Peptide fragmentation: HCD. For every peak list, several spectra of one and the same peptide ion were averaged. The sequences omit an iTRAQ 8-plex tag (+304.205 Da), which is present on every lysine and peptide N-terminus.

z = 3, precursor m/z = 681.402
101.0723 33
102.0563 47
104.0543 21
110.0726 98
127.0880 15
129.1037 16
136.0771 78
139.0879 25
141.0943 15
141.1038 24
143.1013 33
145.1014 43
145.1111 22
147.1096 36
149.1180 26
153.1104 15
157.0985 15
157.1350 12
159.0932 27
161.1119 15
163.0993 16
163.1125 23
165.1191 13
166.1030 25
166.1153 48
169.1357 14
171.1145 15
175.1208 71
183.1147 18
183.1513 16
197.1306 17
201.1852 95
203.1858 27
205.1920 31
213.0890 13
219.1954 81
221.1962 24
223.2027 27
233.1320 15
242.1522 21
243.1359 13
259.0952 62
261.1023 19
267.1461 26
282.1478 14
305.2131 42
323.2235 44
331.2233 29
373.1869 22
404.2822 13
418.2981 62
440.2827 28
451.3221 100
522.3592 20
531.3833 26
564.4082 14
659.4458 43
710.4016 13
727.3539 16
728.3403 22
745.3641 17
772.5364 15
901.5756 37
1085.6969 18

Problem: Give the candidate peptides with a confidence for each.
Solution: {"ILQIELAVLPDSDRR": 0.99}

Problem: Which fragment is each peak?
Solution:
  101.0723 immonium Q
  102.0563 immonium E
  166.1153 y(2)++
  175.1208 y(1)
  267.1461 y(4)++
  305.2131 tag ion
  331.2233 y(2)
  373.1869 y(6)++
  418.2981 b(1)
  531.3833 b(2)
  659.4458 b(3)
  727.3539 y(6)-H2O
  728.3403 y(6)-NH3
  745.3641 y(6)
  772.5364 b(4)
  901.5756 b(5)
  1085.6969 b(7)

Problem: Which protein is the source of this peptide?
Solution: Ribosomal RNA large subunit methyltransferase J (rlmJ, P37634), residues 219 to 233.

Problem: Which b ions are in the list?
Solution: b1, b2, b3, b4, b5 and b7.